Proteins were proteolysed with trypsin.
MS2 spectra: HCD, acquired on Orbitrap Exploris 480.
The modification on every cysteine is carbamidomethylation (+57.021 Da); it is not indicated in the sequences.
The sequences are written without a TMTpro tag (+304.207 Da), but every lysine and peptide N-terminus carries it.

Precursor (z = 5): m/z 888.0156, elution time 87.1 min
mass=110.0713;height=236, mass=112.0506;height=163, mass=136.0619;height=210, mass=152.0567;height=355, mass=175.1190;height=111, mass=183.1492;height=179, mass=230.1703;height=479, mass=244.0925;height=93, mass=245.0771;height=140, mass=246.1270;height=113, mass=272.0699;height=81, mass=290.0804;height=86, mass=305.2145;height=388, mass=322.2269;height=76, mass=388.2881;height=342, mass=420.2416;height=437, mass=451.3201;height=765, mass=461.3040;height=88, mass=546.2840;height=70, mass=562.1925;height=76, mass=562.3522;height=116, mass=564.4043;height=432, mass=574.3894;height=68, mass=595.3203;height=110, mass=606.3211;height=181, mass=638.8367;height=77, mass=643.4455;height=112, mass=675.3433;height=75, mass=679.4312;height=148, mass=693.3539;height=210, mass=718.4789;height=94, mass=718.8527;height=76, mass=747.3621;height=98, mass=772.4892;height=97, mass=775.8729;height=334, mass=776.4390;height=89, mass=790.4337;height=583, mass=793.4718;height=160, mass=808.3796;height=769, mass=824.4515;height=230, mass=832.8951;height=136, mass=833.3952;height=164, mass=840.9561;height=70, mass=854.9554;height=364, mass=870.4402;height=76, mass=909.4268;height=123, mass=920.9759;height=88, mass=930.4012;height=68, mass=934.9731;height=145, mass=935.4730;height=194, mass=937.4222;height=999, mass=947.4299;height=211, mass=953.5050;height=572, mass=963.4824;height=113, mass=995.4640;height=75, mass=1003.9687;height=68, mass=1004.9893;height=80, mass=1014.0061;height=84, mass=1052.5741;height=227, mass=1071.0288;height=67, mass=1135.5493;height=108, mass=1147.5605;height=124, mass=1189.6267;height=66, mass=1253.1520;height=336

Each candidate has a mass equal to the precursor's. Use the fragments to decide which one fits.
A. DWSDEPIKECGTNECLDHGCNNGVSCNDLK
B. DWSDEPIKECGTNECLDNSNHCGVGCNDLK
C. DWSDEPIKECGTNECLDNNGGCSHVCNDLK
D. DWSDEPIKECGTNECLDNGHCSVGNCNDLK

C. Compare the matched b and y ions: 20 for A, 21 for B, 28 for C and 21 for D.

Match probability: 99%
Annotated peaks: 110.07: imm H, 244.09: NE internal, 245.08: DE internal, 272.07: EC-H2O internal, 290.08: EC internal, 305.21: intact tag, 420.24: b1, 451.32: y1, 562.35: KE internal, 564.40: y2, 595.32: y7++, 606.32: b2, 638.84: y8++, 643.45: PIK internal, 675.34: b3-H2O, 679.43: y3, 693.35: b3, 718.85: y9++, 747.36: y10++, 772.49: EPIK internal, 775.87: y11++, 790.43: b8++, 793.47: y4, 808.38: b4, 832.90: y12++, 833.40: y12++ iso1, 854.96: b9++, 909.43: a5, 934.97: b10++, 935.47: b10++ iso1, 937.42: b5, 947.43: y14++, 953.51: y5, 963.48: b11++, 995.46: y15-NH3++, 1003.97: y15++, 1014.01: b12++, 1052.57: y6, 1071.03: b13++, 1135.55: b14++, 1147.56: b7, 1189.63: y7